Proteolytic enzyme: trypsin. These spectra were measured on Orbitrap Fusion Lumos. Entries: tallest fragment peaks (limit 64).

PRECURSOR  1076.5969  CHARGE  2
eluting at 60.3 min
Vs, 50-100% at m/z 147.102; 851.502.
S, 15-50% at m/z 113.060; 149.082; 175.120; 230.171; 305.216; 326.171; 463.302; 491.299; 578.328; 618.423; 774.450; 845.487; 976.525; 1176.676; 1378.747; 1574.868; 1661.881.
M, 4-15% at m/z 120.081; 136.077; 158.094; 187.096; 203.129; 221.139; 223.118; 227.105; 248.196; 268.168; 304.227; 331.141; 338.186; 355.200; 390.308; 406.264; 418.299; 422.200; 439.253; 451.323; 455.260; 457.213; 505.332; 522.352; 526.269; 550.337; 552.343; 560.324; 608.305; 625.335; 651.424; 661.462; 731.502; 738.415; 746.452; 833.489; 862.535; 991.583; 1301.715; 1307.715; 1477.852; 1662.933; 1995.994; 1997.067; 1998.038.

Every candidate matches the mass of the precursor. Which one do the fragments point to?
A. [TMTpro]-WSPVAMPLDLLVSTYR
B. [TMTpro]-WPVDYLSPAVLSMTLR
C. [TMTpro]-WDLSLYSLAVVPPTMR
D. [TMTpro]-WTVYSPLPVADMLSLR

Candidate A.

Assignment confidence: 0.99
Annotated peaks: 851.502 [y(7)]; 1176.676 [y(10)]; 463.302 [a(1)]; 491.299 [b(1)]; 578.328 [b(2)]; 305.216 [whole tag]; 845.487 [b(5)]; 1574.868 [y(14)]; 976.525 [b(6)]; 326.171 [int(PLD)]; 175.120 [y(1)]; 774.450 [b(4)]; 1661.881 [y(15)]; 1378.747 [y(12)]; 1307.715 [y(11)]; 136.077 [imm(Y)]; 526.269 [y(4)]; 746.452 [a(4)]; 552.343 [int(PLDLL)]; 355.200 [int(SPVA)]; 550.337 [a(2)]; 738.415 [y(6)]; 268.168 [int(PVA)]; 338.186 [y(2)]; 625.335 [y(5)]; 422.200 [y(3)-NH3]; 457.213 [int(MPLD)]; 833.489 [y(7)-H2O]; 158.094 [y(1)-NH3]; 560.324 [b(2)-H2O]; 608.305 [y(5)-NH3]